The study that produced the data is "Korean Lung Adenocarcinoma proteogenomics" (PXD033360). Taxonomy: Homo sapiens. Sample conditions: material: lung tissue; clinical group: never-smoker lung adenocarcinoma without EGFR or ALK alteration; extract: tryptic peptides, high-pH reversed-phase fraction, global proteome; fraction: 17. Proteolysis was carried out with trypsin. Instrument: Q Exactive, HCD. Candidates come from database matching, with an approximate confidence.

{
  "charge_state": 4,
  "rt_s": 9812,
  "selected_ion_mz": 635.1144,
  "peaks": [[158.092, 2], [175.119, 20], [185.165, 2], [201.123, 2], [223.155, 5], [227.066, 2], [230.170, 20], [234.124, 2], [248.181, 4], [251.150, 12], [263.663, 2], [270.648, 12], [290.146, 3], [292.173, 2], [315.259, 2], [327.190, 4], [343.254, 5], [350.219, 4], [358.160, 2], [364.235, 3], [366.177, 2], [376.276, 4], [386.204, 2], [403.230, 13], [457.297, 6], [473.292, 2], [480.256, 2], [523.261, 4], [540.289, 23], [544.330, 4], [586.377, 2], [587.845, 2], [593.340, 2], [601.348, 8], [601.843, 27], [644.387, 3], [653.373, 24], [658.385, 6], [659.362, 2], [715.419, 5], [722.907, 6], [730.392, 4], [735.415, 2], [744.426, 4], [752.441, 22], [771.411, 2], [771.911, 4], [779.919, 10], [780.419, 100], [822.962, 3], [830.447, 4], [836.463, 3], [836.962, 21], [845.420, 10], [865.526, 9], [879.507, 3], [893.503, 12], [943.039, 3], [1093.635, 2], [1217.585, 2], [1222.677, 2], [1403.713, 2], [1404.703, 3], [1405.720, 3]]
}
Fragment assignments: y1 +R at 175.119; y2 +D at 290.146; y3 +L at 403.230; y4 +H at 540.289; y4 2+ at 270.648; y5 +L at 653.373; y5 2+ at 327.190; y6 +V at 752.441; y7 +L at 865.526; y9 +DI at 1093.635; y10 +E at 1222.677; b1 +[TMT6plex]-L at 343.254; b2 +N at 457.297; b3 +S at 544.330; b4 +G at 601.348; b5 +E at 730.392; b6 +D at 845.420; b7 2+ +K[TMT6plex] at 601.843; b8 2+ +I at 658.385; b9 2+ +E at 722.907; b10 2+ +D at 780.419; b11 2+ +I at 836.962; b12 2+ +L at 893.503; b13 2+ +V at 943.039; y1-NH3 at 158.092; y3-NH3 at 386.204; y4-NH3 at 523.261; y6-NH3 at 735.415; b10-H2O 2+ at 771.411; b10-NH3 2+ at 771.911; a1 at 315.259; int. LH-CO at 223.155; int. LH at 251.150; int. VLH at 350.219; int. IED at 358.160; int. LHL at 364.235; int. HLD at 366.177; int. DK[TMT6plex] at 473.292; int. DK[TMT6plex]I at 586.377; int. EDK[TMT6plex]I at 715.419; whole tag at 230.170
First choice: [TMT6plex]-LNSGEDK[TMT6plex]IEDILVLHLDR, firm
Formula: C106[13C]8H191N27[15N]2O35; Theoretical neutral mass: 2536.4266 Da; Mass error: +0.7 ppm; Backbone bonds with an ion: 17 of 17; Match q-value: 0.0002